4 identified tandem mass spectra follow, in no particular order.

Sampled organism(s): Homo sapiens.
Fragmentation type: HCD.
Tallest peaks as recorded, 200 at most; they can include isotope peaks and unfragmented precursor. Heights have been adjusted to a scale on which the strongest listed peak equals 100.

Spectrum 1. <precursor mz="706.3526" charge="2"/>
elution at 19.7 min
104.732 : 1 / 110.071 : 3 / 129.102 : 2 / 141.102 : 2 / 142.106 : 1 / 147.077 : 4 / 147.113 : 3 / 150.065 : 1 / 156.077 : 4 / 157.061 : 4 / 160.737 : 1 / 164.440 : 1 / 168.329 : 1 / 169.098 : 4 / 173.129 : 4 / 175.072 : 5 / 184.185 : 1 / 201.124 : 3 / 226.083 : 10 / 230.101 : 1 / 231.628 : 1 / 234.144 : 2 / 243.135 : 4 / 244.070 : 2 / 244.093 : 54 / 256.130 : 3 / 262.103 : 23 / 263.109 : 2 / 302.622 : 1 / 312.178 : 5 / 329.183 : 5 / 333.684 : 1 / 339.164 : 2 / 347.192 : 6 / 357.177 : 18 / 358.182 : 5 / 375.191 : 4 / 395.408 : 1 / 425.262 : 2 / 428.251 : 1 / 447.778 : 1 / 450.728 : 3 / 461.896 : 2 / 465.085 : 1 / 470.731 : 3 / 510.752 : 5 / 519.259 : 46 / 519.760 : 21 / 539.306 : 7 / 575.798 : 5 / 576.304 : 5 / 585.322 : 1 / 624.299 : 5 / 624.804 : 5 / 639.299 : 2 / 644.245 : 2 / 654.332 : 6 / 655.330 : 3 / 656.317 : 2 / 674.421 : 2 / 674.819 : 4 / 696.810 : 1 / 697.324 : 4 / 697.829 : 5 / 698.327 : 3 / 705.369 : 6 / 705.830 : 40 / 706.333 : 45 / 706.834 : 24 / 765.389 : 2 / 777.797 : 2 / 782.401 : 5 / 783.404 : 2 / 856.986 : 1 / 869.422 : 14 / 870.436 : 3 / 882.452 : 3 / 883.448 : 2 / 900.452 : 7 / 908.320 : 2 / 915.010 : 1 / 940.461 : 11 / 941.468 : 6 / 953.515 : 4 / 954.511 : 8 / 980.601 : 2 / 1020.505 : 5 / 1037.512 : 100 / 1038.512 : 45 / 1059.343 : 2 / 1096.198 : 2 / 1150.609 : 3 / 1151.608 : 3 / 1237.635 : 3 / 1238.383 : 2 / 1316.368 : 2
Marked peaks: y9+ (1037.512) | b3-H2O+ (244.093) | y9++ (519.259) | y9+ iso1 (1038.512) | b3+ (262.103) | y9++ iso1 (519.760) | b4-H2O+ (357.177) | y7+ (869.422) | y8+ (940.461) | y4+ (539.306) | y5+ (654.332) | y8+ iso1 (941.468) | a4+ (347.192) | y10++ (575.798) | y2+ (312.178) | b2+ (175.072) | y10++ iso1 (576.304) | b4-H2O+ iso1 (358.182) | y1+ (156.077) | internal PA (169.098) | a2+ (147.077) | b4+ (375.191) | internal SL-CO (173.129) | b2-H2O+ (157.061) | internal PAS (256.130) | internal SL (201.124) | y11+ (1237.635) | Imm-H (110.071) | y8++ (470.731) | y5+ iso1 (655.330) | internal PA-CO (141.102) | y3+ (425.262) | b3+ iso1 (263.109)
Leading candidate: SSSLPASQN[Deamidated]NLRH [probable, 95%]

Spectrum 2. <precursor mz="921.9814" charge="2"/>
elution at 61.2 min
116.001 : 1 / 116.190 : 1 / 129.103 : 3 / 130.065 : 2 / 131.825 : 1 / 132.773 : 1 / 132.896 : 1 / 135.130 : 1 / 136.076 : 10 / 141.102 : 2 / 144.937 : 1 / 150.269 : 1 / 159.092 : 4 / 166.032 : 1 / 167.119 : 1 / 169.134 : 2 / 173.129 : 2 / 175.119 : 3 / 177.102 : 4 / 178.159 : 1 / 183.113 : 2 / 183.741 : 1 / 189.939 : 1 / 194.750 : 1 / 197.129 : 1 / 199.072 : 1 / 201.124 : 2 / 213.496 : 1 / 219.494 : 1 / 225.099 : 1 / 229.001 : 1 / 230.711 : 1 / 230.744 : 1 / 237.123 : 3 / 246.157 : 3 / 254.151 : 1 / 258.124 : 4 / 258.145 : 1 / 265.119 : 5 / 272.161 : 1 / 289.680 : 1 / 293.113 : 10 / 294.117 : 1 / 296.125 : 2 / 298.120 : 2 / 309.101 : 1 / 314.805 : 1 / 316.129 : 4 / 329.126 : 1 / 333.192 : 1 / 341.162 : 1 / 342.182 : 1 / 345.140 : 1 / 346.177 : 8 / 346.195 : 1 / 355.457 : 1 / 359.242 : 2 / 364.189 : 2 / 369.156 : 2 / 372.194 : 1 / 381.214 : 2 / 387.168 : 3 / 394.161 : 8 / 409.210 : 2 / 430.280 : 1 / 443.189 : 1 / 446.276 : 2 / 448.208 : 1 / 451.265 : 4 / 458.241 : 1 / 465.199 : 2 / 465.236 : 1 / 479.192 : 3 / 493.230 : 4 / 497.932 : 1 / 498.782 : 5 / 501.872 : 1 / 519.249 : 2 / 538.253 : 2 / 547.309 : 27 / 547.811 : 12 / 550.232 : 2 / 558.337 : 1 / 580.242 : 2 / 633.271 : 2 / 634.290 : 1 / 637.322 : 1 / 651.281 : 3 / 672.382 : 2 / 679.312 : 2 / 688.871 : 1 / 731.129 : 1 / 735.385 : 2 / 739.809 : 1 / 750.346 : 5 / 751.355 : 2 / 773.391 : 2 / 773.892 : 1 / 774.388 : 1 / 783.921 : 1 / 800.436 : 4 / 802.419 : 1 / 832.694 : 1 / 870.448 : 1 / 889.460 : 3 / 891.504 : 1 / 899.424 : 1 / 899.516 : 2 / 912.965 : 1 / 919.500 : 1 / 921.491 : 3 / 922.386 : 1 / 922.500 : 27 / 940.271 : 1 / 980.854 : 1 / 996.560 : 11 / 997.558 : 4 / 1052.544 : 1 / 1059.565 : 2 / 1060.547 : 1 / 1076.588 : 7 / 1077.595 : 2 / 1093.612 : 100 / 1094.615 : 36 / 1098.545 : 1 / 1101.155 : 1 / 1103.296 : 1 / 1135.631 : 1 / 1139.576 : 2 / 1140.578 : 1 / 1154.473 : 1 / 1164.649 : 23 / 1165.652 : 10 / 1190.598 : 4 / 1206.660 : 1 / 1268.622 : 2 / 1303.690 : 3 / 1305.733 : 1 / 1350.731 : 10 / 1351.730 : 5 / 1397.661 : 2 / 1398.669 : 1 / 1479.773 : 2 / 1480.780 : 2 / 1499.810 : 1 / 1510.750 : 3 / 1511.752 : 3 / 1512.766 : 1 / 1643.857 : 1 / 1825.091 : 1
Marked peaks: y10+ (1093.612) | y10+ iso1 (1094.615) | y10++ (547.309) | y11+ (1164.649) | y10++ iso1 (547.811) | y9+ (996.560) | y11+ iso1 (1165.652) | internal YE (293.113) | Imm-Y (136.076) | y12+ (1350.731) | b3-H2O+ (346.177) | internal TYE (394.161) | y10-NH3+ (1076.588) | internal TY (265.119) | b6+ (750.346) | y9++ (498.782) | y12+ iso1 (1351.730) | Imm-W (159.092) | y9+ iso1 (997.558) | b4+ (493.230) | y7+ (800.436) | internal WA (258.124) | internal EW (316.129) | internal YEW (479.192) | y1+ (175.119) | internal TY-CO (237.123) | y2+ (246.157) | internal EWA (387.168) | y10-NH3+ iso1 (1077.595) | internal YEWA (550.232) | y8+ (899.516) | y6+ (672.382) | internal TYEW (580.242) | a2+ (173.129) | internal PV-CO (169.134) | b2+ (201.124) | y3+ (359.242) | internal EW-H2O (298.120) | b3+ (364.189) | internal EWA-H2O (369.156) | b2-H2O+ (183.113) | y13+ iso1 (1480.780) | b5+ (679.312) | b6+ iso1 (751.355) | y13+ (1479.773) | internal YE iso1 (294.117) | a4+ (465.236) | internal PV (197.129) | y4+ (430.280) | y5+ (558.337)
Leading candidate: VTYEWAPPVQNQALAR [confident, 99%]

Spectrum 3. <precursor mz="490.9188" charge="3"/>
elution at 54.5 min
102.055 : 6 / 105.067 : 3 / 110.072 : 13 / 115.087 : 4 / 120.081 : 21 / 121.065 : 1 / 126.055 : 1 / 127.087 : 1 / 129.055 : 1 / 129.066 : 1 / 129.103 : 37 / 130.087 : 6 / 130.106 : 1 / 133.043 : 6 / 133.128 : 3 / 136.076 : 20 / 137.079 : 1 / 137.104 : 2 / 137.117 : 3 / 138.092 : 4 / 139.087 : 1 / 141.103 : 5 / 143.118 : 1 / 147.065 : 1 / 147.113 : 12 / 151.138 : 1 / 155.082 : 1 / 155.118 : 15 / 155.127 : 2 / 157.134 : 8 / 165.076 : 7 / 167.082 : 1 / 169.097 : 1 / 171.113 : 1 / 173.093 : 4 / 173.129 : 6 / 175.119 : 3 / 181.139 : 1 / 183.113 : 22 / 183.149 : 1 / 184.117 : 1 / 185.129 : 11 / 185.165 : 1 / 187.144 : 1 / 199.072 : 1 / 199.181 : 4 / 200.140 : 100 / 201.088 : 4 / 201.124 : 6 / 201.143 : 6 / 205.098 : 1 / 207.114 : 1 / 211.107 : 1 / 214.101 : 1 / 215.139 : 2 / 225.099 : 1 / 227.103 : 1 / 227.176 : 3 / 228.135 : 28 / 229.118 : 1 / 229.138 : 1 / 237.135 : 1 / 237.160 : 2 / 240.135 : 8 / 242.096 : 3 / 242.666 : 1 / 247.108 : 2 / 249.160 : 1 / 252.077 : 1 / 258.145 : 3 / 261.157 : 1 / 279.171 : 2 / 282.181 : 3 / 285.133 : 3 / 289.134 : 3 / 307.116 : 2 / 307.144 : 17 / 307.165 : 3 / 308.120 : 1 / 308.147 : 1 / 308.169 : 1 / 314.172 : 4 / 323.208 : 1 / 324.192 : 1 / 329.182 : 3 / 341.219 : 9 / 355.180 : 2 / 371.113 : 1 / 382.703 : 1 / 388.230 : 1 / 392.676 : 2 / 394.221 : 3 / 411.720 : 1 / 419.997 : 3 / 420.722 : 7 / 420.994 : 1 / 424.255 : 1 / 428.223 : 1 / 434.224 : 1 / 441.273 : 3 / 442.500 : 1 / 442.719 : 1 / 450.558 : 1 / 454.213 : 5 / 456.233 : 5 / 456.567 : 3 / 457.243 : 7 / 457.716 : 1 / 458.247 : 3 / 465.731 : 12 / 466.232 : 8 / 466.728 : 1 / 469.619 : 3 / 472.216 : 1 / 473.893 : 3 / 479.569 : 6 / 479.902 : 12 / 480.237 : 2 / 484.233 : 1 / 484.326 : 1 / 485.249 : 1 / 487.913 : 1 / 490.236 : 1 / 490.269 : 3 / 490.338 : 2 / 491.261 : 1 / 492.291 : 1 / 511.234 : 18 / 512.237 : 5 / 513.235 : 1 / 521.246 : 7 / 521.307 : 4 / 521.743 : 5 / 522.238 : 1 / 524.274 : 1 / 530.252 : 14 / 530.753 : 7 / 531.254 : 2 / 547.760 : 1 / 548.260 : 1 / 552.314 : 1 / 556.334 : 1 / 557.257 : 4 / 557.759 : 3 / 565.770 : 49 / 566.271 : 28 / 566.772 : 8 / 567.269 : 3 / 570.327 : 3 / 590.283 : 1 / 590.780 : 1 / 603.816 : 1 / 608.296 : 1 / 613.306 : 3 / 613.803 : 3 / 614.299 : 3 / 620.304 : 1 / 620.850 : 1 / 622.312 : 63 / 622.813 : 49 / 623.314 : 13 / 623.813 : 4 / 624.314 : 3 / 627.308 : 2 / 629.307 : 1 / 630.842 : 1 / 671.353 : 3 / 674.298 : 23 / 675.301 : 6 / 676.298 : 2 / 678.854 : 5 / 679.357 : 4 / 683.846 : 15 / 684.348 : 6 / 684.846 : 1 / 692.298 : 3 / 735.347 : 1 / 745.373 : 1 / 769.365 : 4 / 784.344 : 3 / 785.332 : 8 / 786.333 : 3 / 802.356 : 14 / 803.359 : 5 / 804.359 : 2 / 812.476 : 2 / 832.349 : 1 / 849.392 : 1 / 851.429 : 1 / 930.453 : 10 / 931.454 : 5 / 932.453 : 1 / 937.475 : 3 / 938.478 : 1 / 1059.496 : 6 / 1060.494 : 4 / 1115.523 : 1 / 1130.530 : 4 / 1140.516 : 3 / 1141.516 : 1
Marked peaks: a2+ (200.140) | y10++ (622.312) | y9++ (565.770) | y10++ iso1 (622.813) | y1-H2O+ (129.103) | b2+ (228.135) | y9++ iso1 (566.271) | y5+ (674.298) | Imm-F (120.081) | Imm-Y (136.076) | y4+ (511.234) | y2+ (307.144) | y6+ (802.356) | y8++ (530.252) | y10++ iso2 (623.314) | y1+ (147.113) | y7++ (465.731) | internal LA (185.129) | y7+ (930.453) | b3+ (341.219) | y9++ iso2 (566.772) | y7++ iso1 (466.232) | internal LA-CO (157.134) | y6-NH3+ (785.332) | internal EK-H2O (240.135) | y8-H2O++ (521.246) | y8++ iso1 (530.753) | internal AEKQ (457.243) | y1-NH3+ (130.087) | a2+ iso1 (201.143) | Imm-E (102.055) | y8+ (1059.496) | y5+ iso1 (675.301) | Imm-C(cam) (133.043) | y3+ (454.213) | y8-H2O++ iso1 (521.743) | y7+ iso1 (931.454) | y6+ iso1 (803.359) | y4+ iso1 (512.237) | y11++ (678.854) | y9-NH3++ (557.257) | internal LL-CO (199.181) | y10++ iso3 (623.813) | internal LAE (314.172) | internal AE (201.088) | internal AE-CO (173.093) | y8+ iso1 (1060.494) | y11++ iso1 (679.357) | y9+ (1130.530) | y2-H2O+ (289.134) | y10-H2O++ (613.306) | internal EK (258.145) | internal AEK (329.182) | y6-NH3+ iso1 (786.333) | y10-H2O++ iso1 (613.803) | y9-NH3++ iso1 (557.759) | internal LL (227.176) | internal AEKQ iso1 (458.247) | y9++ iso3 (567.269) | y8++ iso2 (531.254) | y6+ iso2 (804.359) | parent-NH3+++ (485.249) | Imm-Y iso1 (137.079) | y7+ iso2 (932.453) | y2+ iso1 (308.147) | y1-H2O+ iso1 (130.106) | internal GF (205.098) | b2-NH3+ (211.107) | b5-NH3+ (524.274) | b3-NH3+ (324.192) | b3-H2O+ (323.208) | b2+ iso1 (229.138)
Leading candidate: NLLAEKQYGFC[Carbamidomethyl]K [confident, 99%]

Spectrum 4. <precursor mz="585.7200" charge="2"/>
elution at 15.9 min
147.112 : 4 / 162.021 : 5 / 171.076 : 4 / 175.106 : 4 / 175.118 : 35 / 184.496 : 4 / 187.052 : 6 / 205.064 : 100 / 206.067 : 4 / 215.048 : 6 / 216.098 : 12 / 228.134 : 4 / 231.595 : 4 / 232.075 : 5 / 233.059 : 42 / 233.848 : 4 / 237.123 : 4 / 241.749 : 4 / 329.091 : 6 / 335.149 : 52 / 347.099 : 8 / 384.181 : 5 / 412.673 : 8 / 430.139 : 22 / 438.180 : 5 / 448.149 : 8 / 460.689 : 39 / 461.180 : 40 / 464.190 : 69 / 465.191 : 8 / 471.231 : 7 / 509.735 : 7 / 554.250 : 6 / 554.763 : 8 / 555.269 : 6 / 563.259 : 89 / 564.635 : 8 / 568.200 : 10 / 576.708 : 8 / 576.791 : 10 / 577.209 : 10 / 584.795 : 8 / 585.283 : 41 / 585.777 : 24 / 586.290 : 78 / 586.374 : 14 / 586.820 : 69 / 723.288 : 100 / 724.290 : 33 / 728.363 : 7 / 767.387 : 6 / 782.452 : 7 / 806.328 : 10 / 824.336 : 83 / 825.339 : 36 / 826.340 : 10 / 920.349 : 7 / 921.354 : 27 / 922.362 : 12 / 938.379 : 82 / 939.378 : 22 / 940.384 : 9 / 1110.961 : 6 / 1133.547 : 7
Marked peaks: y5+ (723.288) | y4+ (563.259) | y6+ (824.336) | y3+ (464.190) | y2+ (335.149) | y7-H2O++ (461.180) | y6+ iso1 (825.339) | y1+ (175.118) | y5+ iso1 (724.290) | y7-H2O+ (921.354) | b4-H2O+ (430.139) | y7-H2O+ iso1 (922.362) | parent-NH3++ (577.209) | y6-H2O+ (806.328) | y6+ iso2 (826.340) | b3+ (347.099) | y6++ (412.673) | b4+ (448.149) | parent-H2O++ (576.708) | y3+ iso1 (465.191) | b3-H2O+ (329.091) | b2+ (232.075)
Leading candidate: C[Carbamidomethyl]AN[Deamidated]TC[Carbamidomethyl]VEC[Carbamidomethyl]R [confident, 99%]